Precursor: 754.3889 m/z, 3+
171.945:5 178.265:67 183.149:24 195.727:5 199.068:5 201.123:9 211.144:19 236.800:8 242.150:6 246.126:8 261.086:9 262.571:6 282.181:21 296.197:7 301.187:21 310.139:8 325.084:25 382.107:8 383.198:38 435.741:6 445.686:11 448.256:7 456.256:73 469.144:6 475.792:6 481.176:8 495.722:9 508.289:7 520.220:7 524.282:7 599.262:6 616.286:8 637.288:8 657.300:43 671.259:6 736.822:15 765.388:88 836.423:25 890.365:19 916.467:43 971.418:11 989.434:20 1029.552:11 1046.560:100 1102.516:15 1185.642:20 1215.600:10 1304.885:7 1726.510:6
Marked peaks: 456.256: y4; 765.388: y7 +PPD; 383.198: y7^2; 836.423: y8 +A; 1046.560: y10 +PL; 890.365: b10; 989.434: b11 +V; 1102.516: b12 +L; 1215.600: b13 +L; 971.418: b11-H2O; 183.149: LP-CO internal; 211.144: LP internal; 282.181: PLA internal; 310.139: PPD internal
Best match: C(+57.02)VGSGGATE(+14.02)GVLLPLAPPDPSPR
How sure: long shot, 35%
Other possibilities: another sequence or form (likely, 65%)
Neutral mass: 2260.145 Da

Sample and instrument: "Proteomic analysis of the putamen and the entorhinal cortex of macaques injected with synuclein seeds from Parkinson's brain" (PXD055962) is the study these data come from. The sample: organism: Papio (baboon). The proteins underwent trypsin digestion. Acquired on Orbitrap Fusion Lumos with HCD.